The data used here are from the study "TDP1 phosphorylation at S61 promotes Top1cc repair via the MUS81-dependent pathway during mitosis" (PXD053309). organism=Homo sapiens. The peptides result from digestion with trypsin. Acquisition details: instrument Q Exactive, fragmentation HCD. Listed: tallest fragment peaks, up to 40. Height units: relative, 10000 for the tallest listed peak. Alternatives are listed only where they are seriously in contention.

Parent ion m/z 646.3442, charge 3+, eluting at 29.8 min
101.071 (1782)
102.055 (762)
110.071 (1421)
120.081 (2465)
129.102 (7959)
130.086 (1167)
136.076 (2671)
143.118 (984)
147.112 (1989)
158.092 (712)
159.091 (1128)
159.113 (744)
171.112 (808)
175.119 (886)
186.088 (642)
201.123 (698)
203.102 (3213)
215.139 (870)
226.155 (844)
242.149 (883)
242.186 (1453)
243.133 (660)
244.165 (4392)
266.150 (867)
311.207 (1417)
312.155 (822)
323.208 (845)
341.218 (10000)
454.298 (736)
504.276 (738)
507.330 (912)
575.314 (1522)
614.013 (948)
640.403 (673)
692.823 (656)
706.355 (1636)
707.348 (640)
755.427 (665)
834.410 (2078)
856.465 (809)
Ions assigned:
* 147.112 = y1
* 244.165 = y2
* 341.218 = y3
* 171.112 = y3 2+
* 454.298 = y4
* 640.403 = y6
* 755.427 = y7
* 242.186 = b2
* 692.823 = b12 2+
* 129.102 = y1-H2O
* 130.086 = y1-NH3
* 226.155 = y2-H2O
* 323.208 = y3-H2O
* 311.207 = b3-H3PO4
* 507.330 = b5-H3PO4
* 120.081 = immonium F
Proposed peptide: KIS(+79.97)PVKFSNTDSVLPPK
Conf.: probable
Other contenders: nothing close
PTMs: phosphorylation on S3
Molecular formula: C85H142N21O28P
Calculated monoisotopic mass: 1936.0071 Da
Precursor error: +1.9 ppm
Matched intensity: 57%
Protein match: Tyrosyl-DNA phosphodiesterase 1 (TDP1, Q9NUW8)
Position in protein: 59-75
Order taken from the database: K1-I2, S3-T10